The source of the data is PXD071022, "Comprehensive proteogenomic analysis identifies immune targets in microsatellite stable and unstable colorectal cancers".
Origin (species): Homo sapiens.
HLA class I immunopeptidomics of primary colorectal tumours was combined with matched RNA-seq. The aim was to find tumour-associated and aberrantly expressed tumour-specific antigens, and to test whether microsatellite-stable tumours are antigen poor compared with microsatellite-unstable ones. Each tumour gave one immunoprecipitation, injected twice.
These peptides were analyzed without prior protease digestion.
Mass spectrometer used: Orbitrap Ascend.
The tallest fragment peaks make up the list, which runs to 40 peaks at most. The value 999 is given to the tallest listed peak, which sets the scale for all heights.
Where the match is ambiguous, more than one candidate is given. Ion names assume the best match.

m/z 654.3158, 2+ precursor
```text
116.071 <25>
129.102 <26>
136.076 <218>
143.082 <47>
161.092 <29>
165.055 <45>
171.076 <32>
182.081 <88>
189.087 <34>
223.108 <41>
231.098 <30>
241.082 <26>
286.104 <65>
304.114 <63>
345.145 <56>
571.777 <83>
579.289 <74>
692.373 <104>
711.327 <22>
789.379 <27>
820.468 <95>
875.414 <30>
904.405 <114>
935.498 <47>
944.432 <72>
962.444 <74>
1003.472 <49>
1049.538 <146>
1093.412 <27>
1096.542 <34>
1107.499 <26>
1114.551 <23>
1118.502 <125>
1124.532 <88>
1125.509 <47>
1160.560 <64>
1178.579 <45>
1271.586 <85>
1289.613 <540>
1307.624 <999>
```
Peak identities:
579.289: y4
692.373: y5
820.468: y6
935.498: y7
1049.538: y8
1178.579: y9
571.777: b9²⁺
1160.560: y9-H2O
241.082: b2-H2O
711.327: b6-H2O
1124.532: b9-H2O
1125.509: b9-NH3
231.098: a2
345.145: a3
1307.624: prec
Call: EENDKLRQEF
P(correct): 0.99
Close rivals: none found
Molecular formula: C55H86N16O21; Error: +1.3 ppm; Share of listed intensity explained: 50%; Bonds covered: 7 of 9; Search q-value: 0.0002; From protein: Spectrin alpha chain, non-erythrocytic 1 (SPTAN1, Q13813); Location: 2201-2210; Taxon: Homo sapiens; Order not shown by the fragments: R7-E9
Likely co-fragmented peptide: STDVDKTGASYY, 2+, precursor 653.79. Ions: y1 182.081, b2 189.087, b3 304.114, y7 789.379, b9 875.414, y8 904.405, b10 962.444, y9 1003.472, y10 1118.502